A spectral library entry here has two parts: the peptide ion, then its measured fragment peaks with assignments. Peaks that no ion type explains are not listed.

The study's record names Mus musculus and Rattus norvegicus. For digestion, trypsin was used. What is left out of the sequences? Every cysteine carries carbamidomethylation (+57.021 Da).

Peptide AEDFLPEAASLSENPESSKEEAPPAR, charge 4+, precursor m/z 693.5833
m=649.320 i=1000 y12++
m=440.260 i=881 y4
m=814.378 i=857 y15++
m=316.112 i=567 b3
m=227.102 i=559 int. PE
m=201.087 i=485 b2
m=914.433 i=435 y17++
m=173.091 i=431 a2
m=298.139 i=415 int. PEA
m=511.299 i=393 y5
m=1297.639 i=375 y12
m=706.342 i=370 y13++
m=576.265 i=331 b5
m=769.382 i=310 y7
m=1071.542 i=289 y10
m=102.055 i=269 imm. E
m=771.366 i=268 y14++ 13C
m=263.102 i=262 int. DF
m=369.174 i=259 int. PEAA
m=870.917 i=259 y16++
m=640.335 i=256 y6
m=175.118 i=255 y1
m=463.179 i=254 b4
m=548.269 i=248 a5
m=985.971 i=245 y19++ 13C
m=199.105 i=231 int. PE-CO
m=770.865 i=229 y14++
m=120.080 i=228 imm. F
m=173.128 i=224 int. SL-CO
m=985.485 i=220 y19++
m=435.188 i=209 a4
m=802.355 i=196 b7
m=235.107 i=195 int. DF-CO
m=1031.464 i=180 b10
m=873.396 i=167 b8
m=950.459 i=156 y18++ 13C
m=984.509 i=149 y9
m=217.081 i=147 int. SE
m=343.207 i=138 y3
m=376.185 i=132 y7-H2O++
m=949.945 i=129 y18++
m=201.122 i=124 int. SL
m=212.103 i=119 int. NP
m=905.432 i=118 y17-H2O++
m=897.482 i=117 y8
Confidence: 99%

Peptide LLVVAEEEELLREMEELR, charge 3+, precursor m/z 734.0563
m=987.493 i=1000 y16++
m=937.960 i=891 y15++
m=888.423 i=833 y14++
m=227.175 i=740 b2
m=199.180 i=649 a2
m=326.243 i=250 b3
m=852.902 i=248 y13++
m=288.202 i=213 y2
m=175.119 i=184 y1
m=788.384 i=172 y12++
m=171.149 i=142 int. VV-CO
m=1044.531 i=112 y17++ 13C
m=723.862 i=83 y11++
m=199.144 i=72 int. VV
m=659.348 i=64 y10++
m=171.112 i=61 int. VA
m=102.055 i=60 imm. E
m=143.117 i=56 int. VA-CO
m=1044.025 i=53 y17++
m=844.389 i=48 y13-NH3++
m=417.250 i=48 y3
m=928.953 i=42 y15-H2O++
m=425.307 i=41 b4
m=677.327 i=35 y5
Confidence: 99%

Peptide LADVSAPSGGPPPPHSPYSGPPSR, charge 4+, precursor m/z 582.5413
m=110.071 i=1000 imm. H
m=688.336 i=317 y13++
m=639.812 i=302 y12++
m=860.420 i=184 y8
m=175.119 i=180 y1
m=736.866 i=153 y14++
m=157.133 i=148 a2
m=947.455 i=134 y9
m=185.128 i=127 b2
m=300.155 i=126 b3
m=591.287 i=110 y11++
m=1181.580 i=108 y11
m=136.075 i=106 imm. Y
m=1278.621 i=102 y12
m=837.399 i=101 y17++
m=187.107 i=100 int. VS
m=885.929 i=92 y18++
m=600.303 i=87 y6
m=861.433 i=77 y8 13C
m=557.296 i=76 b6
m=299.135 i=72 int. PSGG
m=159.076 i=64 int. SA
m=630.809 i=58 y12-H2O++
Confidence: 99%

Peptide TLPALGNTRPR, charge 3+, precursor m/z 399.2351
m=491.282 i=1000 y9++
m=187.144 i=803 a2
m=442.755 i=533 y8++
m=327.857 i=361 y9+++
m=407.237 i=351 y7++
m=169.097 i=225 int. PA
m=141.102 i=211 int. PA-CO
m=175.119 i=145 y1
m=215.138 i=102 b2
m=482.767 i=78 y9-NH3++
m=272.170 i=77 y2
m=143.118 i=68 int. LG-CO
m=683.359 i=67 y6-NH3
m=158.092 i=54 y1-NH3
m=813.464 i=48 y7
m=867.475 i=47 y8-NH3
m=700.385 i=46 y6
m=112.087 i=42 imm. R-NH3
m=796.445 i=42 y7-NH3
m=350.696 i=38 y6++
m=197.128 i=35 b2-H2O
m=482.275 i=30 y9-H2O++
m=884.508 i=30 y8
m=282.180 i=29 int. LPA
m=171.112 i=25 int. LG
m=157.108 i=25 y1-H2O
Confidence: 99%